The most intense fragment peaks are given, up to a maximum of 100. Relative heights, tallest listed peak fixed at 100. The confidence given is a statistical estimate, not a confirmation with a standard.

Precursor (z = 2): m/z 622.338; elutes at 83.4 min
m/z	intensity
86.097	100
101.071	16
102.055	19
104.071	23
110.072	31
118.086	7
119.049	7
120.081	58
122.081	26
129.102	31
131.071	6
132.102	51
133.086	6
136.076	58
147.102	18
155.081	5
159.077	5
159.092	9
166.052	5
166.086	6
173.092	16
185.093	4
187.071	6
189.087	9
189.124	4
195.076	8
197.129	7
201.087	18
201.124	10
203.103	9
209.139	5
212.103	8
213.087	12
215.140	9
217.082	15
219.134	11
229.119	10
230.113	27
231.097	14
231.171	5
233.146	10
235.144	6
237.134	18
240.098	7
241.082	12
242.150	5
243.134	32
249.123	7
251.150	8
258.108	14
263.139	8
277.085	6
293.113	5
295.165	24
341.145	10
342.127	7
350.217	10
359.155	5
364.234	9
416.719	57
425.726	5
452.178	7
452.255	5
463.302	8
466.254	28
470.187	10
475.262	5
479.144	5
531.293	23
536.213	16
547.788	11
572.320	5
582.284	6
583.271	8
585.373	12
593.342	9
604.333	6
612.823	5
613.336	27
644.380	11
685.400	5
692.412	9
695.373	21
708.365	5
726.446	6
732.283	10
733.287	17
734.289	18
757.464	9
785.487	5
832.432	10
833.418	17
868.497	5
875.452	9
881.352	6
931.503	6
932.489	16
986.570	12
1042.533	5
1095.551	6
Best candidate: QETQLIHVYL
P(correct): 99%
Could also be: none found
Formula: C57H90N14O17 | Calculated monoisotopic mass: 1242.6608 Da | Share of listed intensity explained: 58% | Backbone bonds with an ion: 8 of 9 | Species: Homo sapiens
Annotation: 86.10: L/I immonium | 101.07: a(1) | 102.06: E immonium | 110.07: H immonium | 132.10: y(1) | 136.08: Y immonium | 203.10: int ET-28 | 209.14: int HV-28 | 213.09: int ET-18 | 230.11: a(2) | 231.10: int ET | 235.14: int VY-28 | 237.13: int HV | 240.10: b(2)-18 | 241.08: b(2)-17 | 242.15: int QL | 251.15: int IH | 258.11: b(2) | 263.14: int VY | 295.17: y(2) | 341.15: b(3)-18 | 342.13: b(3)-17 | 350.22: int IHV | 359.16: b(3) | 364.23: int LIH | 416.72: b(7)-18^2+ | 425.73: b(7)^2+ | 463.30: int LIHV | 466.25: b(8)-18^2+ | 470.19: b(4)-17 | 475.26: b(8)^2+ | 531.29: y(4) | 547.79: b(9)-18^2+ | 582.28: b(5)-18 | 583.27: b(5)-17 | 613.34: precursor-18^2+ | 644.38: y(5) | 695.37: b(6)-18 | 757.46: y(6) | 832.43: b(7)-18 | 833.42: b(7)-17 | 868.50: y(7)-17 | 931.50: b(8)-18 | 932.49: b(8)-17 | 986.57: y(8) | 1095.55: b(9)-17

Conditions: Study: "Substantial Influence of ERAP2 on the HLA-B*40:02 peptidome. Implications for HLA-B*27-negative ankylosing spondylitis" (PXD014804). Taxonomy: Homo sapiens. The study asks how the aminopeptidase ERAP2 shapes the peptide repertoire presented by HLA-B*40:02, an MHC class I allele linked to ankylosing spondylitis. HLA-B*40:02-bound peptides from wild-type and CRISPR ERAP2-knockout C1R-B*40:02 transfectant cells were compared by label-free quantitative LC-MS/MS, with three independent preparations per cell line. Recorded for this sample: strain: HMy2.C1R transfected with HLA-B*40:02; material: B lymphoblastoid cells; extract: HLA class I-bound peptides (W6/32 immunoaffinity, acid elution). The workflow contained no protease digestion step. MS/MS on Q Exactive, fragmentation by HCD.